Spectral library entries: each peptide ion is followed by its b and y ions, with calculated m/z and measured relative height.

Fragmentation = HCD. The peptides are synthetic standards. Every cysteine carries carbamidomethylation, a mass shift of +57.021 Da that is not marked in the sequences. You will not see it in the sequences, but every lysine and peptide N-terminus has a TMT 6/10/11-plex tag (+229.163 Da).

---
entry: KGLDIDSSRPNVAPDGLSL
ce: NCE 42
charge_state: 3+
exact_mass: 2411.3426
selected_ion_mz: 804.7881
mz: [132.102, 219.134, 294.218, 322.728, 379.270, 436.784, 493.326, 550.839, 587.428, 594.355, 601.319, 637.871, 644.450, 715.922, 757.534, 821.470, 871.004, 872.561, 906.523, 955.049, 985.645, 1012.562, 1041.073, 1100.672, 1187.704, 1274.736, 1312.686, 1540.797]
rel_int: [42, 52, 6, 10, 11, 100, 7, 43, 16, 6, 5, 6, 6, 7, 3, 9, 5, 24, 6, 1, 2, 19, 9, 12, 1, 2, 3, 1]
assignment: ["y_1", "y_2", "b_1 2+", "b_2 2+", "b_3 2+", "b_4 2+", "b_5 2+", "b_6 2+", "b_1", "b_7 2+", "y_6", "b_8 2+", "b_2", "b_9 2+", "b_3", "b_11 2+", "b_12 2+", "b_4", "b_13 2+", "b_14 2+", "b_5", "b_15 2+", "b_16 2+", "b_6", "b_7", "b_8", "y_13", "y_15"]

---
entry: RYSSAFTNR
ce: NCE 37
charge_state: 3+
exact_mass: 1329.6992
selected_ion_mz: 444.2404
mz: [175.119, 193.639, 269.143, 275.171, 289.162, 318.687, 362.203, 386.271, 390.210, 397.722, 471.256, 521.780, 537.278, 578.801, 608.315, 636.367, 695.347, 723.399, 782.379, 794.436, 941.504, 945.442]
rel_int: [86, 23, 3, 9, 20, 6, 15, 8, 81, 49, 52, 19, 100, 28, 59, 2, 41, 8, 27, 29, 11, 24]
assignment: ["y_1", "b_1 2+", "y_4 2+", "b_2 2+", "y_2", "b_3 2+", "b_4 2+", "b_1", "y_3", "b_5 2+", "b_6 2+", "b_7 2+", "y_4", "b_8 2+", "y_5", "b_3", "y_6", "b_4", "y_7", "b_5", "b_6", "y_8"]

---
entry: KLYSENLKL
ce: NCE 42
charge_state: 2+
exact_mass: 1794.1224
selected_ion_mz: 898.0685
mz: [489.360, 540.329, 587.428, 597.350, 602.444, 700.512, 716.487, 832.521, 845.529, 863.576, 932.561, 950.608, 1079.650, 1095.625, 1193.693, 1208.709, 1306.777]
rel_int: [51, 12, 100, 15, 21, 34, 18, 9, 9, 26, 22, 14, 26, 18, 38, 11, 17]
assignment: ["y_2", "b_5 2+", "b_1", "b_6 2+", "y_3", "b_2", "y_4", "b_8 2+", "y_5", "b_3", "y_6", "b_4", "b_5", "y_7", "b_6", "y_8", "b_7"]